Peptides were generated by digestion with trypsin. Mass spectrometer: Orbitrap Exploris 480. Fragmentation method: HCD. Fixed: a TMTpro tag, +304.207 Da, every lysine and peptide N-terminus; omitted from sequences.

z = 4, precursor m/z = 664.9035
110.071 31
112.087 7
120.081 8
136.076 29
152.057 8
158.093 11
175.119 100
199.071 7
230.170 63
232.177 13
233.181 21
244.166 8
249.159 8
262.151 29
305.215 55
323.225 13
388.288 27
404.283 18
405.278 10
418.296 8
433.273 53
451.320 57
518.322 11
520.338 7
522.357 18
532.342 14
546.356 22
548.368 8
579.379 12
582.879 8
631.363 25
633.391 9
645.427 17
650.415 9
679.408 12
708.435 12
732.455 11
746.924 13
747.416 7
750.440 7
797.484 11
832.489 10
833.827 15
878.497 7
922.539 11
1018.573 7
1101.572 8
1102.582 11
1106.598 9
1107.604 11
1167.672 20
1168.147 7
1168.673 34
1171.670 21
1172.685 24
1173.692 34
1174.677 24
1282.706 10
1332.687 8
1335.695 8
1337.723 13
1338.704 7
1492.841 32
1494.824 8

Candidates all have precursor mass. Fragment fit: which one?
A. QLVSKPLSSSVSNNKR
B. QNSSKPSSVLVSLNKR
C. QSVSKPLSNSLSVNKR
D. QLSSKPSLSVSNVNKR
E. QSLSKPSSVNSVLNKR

Answer: A
Count the b and y ions that match: 10 for A, 2 for B, 2 for C, 4 for D and 3 for E.

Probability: 99%
What each peak is:
ion	m/z
y1	175.12
whole tag	305.22
b1	433.27
y11	1492.84
b2	546.36
b3	645.43
y11²⁺	746.92
y1-NH3	158.09
b4	732.46
y5	922.54
y9	1282.71
a1	405.28
b5²⁺	582.88
immonium R-NH3	112.09